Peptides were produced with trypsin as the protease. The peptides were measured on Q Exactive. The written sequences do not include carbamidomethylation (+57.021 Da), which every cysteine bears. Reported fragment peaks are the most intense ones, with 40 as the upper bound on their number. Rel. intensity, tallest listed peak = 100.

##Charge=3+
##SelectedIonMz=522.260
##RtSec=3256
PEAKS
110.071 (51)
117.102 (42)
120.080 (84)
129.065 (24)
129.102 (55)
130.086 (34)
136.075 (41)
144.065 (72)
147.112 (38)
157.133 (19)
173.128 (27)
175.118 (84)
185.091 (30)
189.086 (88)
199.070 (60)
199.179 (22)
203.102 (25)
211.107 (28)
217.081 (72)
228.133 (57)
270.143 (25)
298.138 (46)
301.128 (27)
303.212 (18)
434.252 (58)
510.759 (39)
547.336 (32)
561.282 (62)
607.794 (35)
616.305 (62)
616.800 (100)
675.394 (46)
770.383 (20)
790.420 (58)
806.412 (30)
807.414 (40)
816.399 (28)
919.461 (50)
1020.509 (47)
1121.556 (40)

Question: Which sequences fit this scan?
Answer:
* DTVQTTEDQIMKR, 99%

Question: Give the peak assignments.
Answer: y10-NH3++ = 616.800, a2 = 189.086, y1 = 175.118, b2 = 217.081, y9++ = 561.282, y10-H2O++ = 616.305, b2-H2O = 199.070, y3 = 434.252, y6 = 790.420, internal VQ = 228.133, y7 = 919.461, y8 = 1020.509, b3-H2O = 298.138, y5 = 675.394, y9 = 1121.556, y8++ = 510.759, y4 = 547.336, internal TT-H2O = 185.091, internal TT = 203.102, y2 = 303.212

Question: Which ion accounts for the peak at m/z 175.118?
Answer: m/z 175.118: y1, the last residue (R), charge 1+.

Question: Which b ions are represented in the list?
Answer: b2.

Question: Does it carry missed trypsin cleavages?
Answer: Missed sites: 1, after K12.